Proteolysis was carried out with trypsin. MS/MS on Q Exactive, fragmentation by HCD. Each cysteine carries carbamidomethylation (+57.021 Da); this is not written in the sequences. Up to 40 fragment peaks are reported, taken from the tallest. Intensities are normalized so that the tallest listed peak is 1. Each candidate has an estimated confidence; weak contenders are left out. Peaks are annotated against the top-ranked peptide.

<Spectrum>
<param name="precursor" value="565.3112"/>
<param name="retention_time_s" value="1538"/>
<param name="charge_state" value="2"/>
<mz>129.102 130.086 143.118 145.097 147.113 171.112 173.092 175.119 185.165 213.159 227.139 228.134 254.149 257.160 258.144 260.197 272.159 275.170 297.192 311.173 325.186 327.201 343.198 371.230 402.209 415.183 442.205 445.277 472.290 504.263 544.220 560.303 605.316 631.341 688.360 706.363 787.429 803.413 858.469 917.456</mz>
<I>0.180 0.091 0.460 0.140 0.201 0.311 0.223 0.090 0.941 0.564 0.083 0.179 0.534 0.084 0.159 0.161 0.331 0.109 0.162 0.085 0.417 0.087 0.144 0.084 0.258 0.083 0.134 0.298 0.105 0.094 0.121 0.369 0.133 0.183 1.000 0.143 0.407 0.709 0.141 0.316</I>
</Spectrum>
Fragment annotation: 147.113 [y1 +K], 260.197 [y2 +L], 504.263 [y4 +DE], 605.316 [y5 +T], 706.363 [y6 +T], 803.413 [y7 +P], 402.209 [y7^2+], 917.456 [y8 +N], 213.159 [b2 +VL], 327.201 [b3 +N], 129.102 [y1-H2O], 130.086 [y1-NH3], 371.230 [y3-H2O], 688.360 [y6-H2O], 185.165 [a2], 228.134 [int. LN], 325.186 [int. LNP], 415.183 [int. PTTD]
Candidate: VLNPTTDELK (almost certain)
Chemical formula: C49H84N12O18
Calculated monoisotopic mass: 1128.6027 Da
Error: +4.6 ppm
Intensity explained: 55%
Bond coverage: 7 of 9
Peptide ends: one end was not made by the enzyme